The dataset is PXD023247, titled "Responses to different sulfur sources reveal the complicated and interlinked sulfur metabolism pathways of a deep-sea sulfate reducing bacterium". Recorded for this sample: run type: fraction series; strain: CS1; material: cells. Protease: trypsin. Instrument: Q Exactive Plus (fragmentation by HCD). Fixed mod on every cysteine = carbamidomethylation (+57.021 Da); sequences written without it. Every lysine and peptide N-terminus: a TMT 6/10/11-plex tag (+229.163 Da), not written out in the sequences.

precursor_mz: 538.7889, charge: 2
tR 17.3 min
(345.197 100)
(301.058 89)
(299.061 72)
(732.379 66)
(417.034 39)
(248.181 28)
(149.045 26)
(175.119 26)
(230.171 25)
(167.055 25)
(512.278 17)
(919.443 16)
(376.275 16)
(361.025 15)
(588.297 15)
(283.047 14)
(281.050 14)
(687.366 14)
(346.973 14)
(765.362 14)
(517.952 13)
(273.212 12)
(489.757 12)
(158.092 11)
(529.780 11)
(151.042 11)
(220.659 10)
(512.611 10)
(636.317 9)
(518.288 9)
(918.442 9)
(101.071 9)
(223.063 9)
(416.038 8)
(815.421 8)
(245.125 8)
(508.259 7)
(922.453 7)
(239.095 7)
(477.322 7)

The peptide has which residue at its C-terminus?
R, that is, arginine.

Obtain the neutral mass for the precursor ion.
The calculation (m/z − 1.00728) × 2 returns 1075.563 Da.

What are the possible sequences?
N[Deamidated]GWVQSR (almost certain)

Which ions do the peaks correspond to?
y1 = 175.119, y6 = 732.379, b1 = 345.197, b3 = 588.297, b4 = 687.366, b5 = 815.421, y1-NH3 = 158.092, y2-NH3 = 245.125, prec-H2O^2 = 529.780, imm Q = 101.071, tag ion = 230.171

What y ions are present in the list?
y1 and y6.

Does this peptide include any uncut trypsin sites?
Count: 0.

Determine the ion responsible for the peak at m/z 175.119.
The identity of the m/z 175.119 peak is y1: the last residue (R), charge 1+.